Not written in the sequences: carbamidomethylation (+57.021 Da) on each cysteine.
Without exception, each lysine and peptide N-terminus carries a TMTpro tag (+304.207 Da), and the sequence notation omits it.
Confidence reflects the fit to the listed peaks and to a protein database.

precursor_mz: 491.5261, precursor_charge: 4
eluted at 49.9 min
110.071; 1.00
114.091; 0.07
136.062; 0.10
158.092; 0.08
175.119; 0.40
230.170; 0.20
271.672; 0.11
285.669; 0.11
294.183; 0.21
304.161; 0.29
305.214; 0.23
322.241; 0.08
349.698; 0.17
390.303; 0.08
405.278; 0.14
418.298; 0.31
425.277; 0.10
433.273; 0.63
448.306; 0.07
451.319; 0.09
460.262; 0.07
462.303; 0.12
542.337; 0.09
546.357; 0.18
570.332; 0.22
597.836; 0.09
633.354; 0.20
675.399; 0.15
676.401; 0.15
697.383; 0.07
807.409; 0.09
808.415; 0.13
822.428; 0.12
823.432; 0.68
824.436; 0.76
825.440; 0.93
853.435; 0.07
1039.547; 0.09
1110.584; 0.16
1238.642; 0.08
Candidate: QHQASEEIREK (confident)
Mass error: -1.4 ppm | Explained intensity: 35% | Bond coverage: 6 of 10 | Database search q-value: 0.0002 | Protein match: Spectrin beta chain, erythrocytic (SPTB, P11277) | Protein positions: 1973-1983 | Taxon: Homo sapiens | Stretches of unproven order: S5-E7, I8-E10
Labelled peaks: y1 at 451.32, y4^2 at 425.28, y7^2 at 597.84, y8^2 at 633.35, y9^2 at 697.38, b1 at 433.27, b2 at 570.33, b2^2 at 285.67, b3^2 at 349.70, a1 at 405.28, a2 at 542.34, imm(H) at 110.07, tag ion at 305.21

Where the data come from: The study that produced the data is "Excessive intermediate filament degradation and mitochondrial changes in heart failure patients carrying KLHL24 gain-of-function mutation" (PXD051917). The biological material was derived from Homo sapiens. Enzymatic digestion was performed using trypsin. Precursors were fragmented using HCD; instrument: Orbitrap Exploris 480.